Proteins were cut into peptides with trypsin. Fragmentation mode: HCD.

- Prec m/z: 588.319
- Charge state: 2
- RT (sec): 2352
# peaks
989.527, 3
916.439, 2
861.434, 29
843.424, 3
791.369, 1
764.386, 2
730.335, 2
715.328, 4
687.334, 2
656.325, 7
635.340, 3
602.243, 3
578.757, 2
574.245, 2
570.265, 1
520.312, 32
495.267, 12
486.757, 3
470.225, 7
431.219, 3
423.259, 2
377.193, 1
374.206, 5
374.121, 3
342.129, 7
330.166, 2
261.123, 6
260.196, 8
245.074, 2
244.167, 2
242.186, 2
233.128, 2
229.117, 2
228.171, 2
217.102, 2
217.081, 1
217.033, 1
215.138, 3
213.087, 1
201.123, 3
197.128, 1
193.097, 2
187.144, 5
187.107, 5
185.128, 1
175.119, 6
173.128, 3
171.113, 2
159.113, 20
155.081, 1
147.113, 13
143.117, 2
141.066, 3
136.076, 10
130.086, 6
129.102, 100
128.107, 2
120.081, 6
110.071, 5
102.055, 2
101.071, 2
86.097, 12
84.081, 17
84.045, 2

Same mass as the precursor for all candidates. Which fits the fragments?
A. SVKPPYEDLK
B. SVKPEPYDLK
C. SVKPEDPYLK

The answer is C, SVKPEDPYLK. Per candidate, the matched b and y ions number 9 for A, 10 for B and 14 for C.

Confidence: almost certain, 99%
Identified fragments:
  84.045 imm E-H2O
  84.081 imm K-NH3
  86.097 imm L/I
  102.055 imm E
  129.102 y1-H2O
  130.086 y1-NH3
  136.076 imm Y
  147.113 y1
  159.113 a2
  187.107 b2
  213.087 internal-DP
  217.081 internal-ED-CO
  228.171 internal-VK
  233.128 internal-PY-CO
  242.186 y2-H2O
  245.074 internal-ED
  260.196 y2
  261.123 internal-PY
  342.129 internal-PED
  374.206 internal-PYL
  377.193 b7^2+
  423.259 y3
  431.219 y7^2+
  470.225 internal-KPED
  486.757 y8-NH3^2+
  495.267 y8^2+
  520.312 y4
  602.243 internal-PEDPY
  635.340 y5
  656.325 b6
  715.328 internal-PEDPYL
  764.386 y6
  843.424 y7-H2O
  861.434 y7
  916.439 b8
  989.527 y8